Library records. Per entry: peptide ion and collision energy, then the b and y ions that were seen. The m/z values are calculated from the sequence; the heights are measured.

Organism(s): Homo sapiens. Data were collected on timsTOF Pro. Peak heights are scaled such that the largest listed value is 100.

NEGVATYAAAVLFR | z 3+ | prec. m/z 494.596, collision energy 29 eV
244.093 45 b2
301.114 50 b3
400.183 84 b4
435.271 90 y3
471.220 90 b5
534.340 36 y4
572.267 49 b6
605.377 52 y5
676.414 100 y6
747.451 61 y7
806.368 49 b8
910.515 7 y8

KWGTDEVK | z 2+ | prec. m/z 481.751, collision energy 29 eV
246.181 20 y2
315.182 35 b2
375.224 28 y3
473.251 26 b4
490.251 37 y4
588.278 31 b5
591.298 33 y5
648.320 90 y6
717.320 27 b6
816.389 23 b7
834.399 100 y7

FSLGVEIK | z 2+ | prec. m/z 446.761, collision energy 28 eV
260.197 100 y2
389.239 77 y3
488.308 25 y4
545.329 49 y5
745.445 85 y7

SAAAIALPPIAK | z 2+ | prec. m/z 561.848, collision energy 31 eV
230.114 36 b3
301.151 37 b4
331.234 49 y3
428.287 26 y4
485.272 66 b6
525.340 92 y5
638.424 100 y6
709.461 69 y7
822.545 54 y8
893.582 24 y9

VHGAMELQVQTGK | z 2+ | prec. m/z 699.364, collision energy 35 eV
294.156 100 b3
305.182 84 y3
365.193 71 b4
433.241 41 y4
532.309 71 y5
625.276 74 b6
660.367 97 y6
773.452 65 y7
866.419 33 b8
902.494 50 y8
965.487 44 b9
1033.535 67 y9
1093.546 44 b10
1104.572 51 y10
1161.593 39 y11
1194.594 81 b11

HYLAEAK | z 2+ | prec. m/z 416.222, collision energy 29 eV
301.130 80 b2
347.193 82 y3
414.214 68 b3
418.230 100 y4
485.251 82 b4
531.314 68 y5
614.293 55 b5
694.377 48 y6

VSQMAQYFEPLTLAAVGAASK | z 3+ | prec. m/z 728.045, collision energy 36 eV
446.207 62 b4
517.244 69 b5
532.309 64 y6
549.830 90 y12++
603.346 100 y7
645.302 96 b6
674.383 58 y8
787.467 91 y9
808.366 94 b7
888.515 51 y10
955.434 67 b8
1001.599 44 y11
1084.477 73 b9
1098.652 19 y12
1227.694 41 y13

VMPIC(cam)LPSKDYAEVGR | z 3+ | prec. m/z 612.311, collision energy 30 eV
331.209 63 y3
460.251 29 y4
531.289 24 y5
561.283 48 y10++
617.825 53 y11++
694.352 29 y6
697.840 100 y12++
802.909 72 y14++
809.379 17 y7
1024.506 14 y9
1121.559 34 y10
1234.643 17 y11
1394.673 14 y12

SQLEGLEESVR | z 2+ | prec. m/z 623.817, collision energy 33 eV
361.219 7 y3
458.225 34 b4
490.262 58 y4
515.246 48 b5
619.305 48 y5
628.330 46 b6
732.389 26 y6
789.410 63 y7
918.453 100 y8
1031.537 75 y9

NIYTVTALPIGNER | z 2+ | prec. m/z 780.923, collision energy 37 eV
228.134 88 b2
391.198 26 b3
475.226 100 y4
492.245 55 b4
588.310 68 y5
591.314 39 b5
685.363 86 y6
798.447 51 y7
869.484 41 y8
970.532 91 y9
973.535 68 b9
1069.600 73 y10
1170.648 51 y11
1333.711 8 y12

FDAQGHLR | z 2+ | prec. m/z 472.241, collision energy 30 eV
263.103 41 b2
288.203 28 y2
425.262 13 y3
482.283 70 y4
610.342 79 y5
681.379 77 y6
796.406 100 y7